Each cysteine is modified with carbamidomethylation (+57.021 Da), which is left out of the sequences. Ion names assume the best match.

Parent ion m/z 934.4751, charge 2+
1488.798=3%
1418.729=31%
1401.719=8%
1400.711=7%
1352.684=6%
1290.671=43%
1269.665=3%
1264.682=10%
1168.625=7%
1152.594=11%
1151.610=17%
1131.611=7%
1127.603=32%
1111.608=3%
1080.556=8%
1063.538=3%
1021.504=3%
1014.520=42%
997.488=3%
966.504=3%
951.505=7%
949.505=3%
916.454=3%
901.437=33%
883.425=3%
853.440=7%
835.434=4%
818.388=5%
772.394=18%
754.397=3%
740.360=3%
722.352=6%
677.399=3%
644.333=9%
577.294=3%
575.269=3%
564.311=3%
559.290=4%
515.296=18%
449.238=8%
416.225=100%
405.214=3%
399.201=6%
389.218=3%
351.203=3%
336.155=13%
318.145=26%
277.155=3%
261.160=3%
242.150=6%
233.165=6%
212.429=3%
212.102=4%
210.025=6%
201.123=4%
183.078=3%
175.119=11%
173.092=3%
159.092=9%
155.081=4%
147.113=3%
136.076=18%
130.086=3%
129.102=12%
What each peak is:
175.119 y1
416.225 y4
515.296 y5
644.333 y6
772.394 y7
901.437 y8
1014.520 y9
1127.603 y10
564.311 y10++
1290.671 y11
1418.729 y12
336.155 b3
449.238 b4
577.294 b5
740.360 b6
853.440 b7
1352.684 b11
399.201 y4-NH3
883.425 y8-H2O
997.488 y9-NH3
1400.711 y12-H2O
318.145 b3-H2O
559.290 b5-H2O
722.352 b6-H2O
835.434 b7-H2O
949.505 b8-NH3
155.081 internal PG
233.165 internal FI-CO
242.150 internal IQ
261.160 internal FI
277.155 internal YL
389.218 internal FIQ
405.214 internal IQY
136.076 imm Y
1401.719 y12-H2O M+1
Best match: TSFIQYLLEQEVPGSR picked at isotope +1 (90%)
PTMs: none; Chemical formula: C84H131N21O27; Monoisotopic mass: 1865.9523 Da

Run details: This sample is of Homo sapiens origin. Sample conditions: material: lung tissue; clinical group: lung adenocarcinoma tumor; method: nanoLC-MS/MS, Q Exactive Plus, data-dependent, label-free. Cleaved with trypsin. Acquired with HCD fragmentation.